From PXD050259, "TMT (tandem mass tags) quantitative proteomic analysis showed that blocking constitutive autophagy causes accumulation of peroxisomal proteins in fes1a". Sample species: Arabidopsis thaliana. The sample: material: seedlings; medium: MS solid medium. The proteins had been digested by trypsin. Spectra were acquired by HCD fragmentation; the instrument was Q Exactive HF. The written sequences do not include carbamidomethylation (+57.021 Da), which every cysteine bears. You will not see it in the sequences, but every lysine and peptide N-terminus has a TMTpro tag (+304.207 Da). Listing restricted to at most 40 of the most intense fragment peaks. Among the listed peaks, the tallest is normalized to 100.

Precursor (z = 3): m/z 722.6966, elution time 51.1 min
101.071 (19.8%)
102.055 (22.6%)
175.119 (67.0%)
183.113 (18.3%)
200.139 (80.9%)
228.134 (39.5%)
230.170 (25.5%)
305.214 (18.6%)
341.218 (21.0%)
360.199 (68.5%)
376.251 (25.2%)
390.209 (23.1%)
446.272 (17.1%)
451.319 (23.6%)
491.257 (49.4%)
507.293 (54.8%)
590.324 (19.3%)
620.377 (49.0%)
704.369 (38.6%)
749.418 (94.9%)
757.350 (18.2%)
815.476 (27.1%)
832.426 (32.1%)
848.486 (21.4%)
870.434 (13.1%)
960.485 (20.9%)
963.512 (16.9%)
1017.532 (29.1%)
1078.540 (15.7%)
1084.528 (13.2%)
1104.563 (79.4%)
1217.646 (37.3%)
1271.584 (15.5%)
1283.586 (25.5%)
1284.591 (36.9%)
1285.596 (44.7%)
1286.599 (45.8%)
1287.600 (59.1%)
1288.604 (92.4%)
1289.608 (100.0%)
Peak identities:
175.119: y1 +R
390.209: y3 +SQ
491.257: y4 +T
590.324: y5 +V
704.369: y6 +N
832.426: y7 +Q
960.485: y8 +Q
376.251: b1 +A
507.293: b2 +M
620.377: b3 +L
749.418: b4 +E
848.486: b5 +V
963.512: b6 +D
1078.540: b7 +D
101.071: imm. Q
102.055: imm. E
305.214: tag ion
Peptide call: AMLEVDDQQQNVTSQR
Assignment confidence: confident
PTMs: only the fixed ones | Molecular formula: C82[13C]7H149N25[15N]2O33S | Precursor error: -1.3 ppm | Precursor neutral mass: 2165.068 Da | Order not fixed by the main ion series: S14-Q15
Likely interfering peptide: YCELVDNAR/2 at m/z 722.36, with y3 360.199, b3 757.350, b4 870.434, b6 1084.528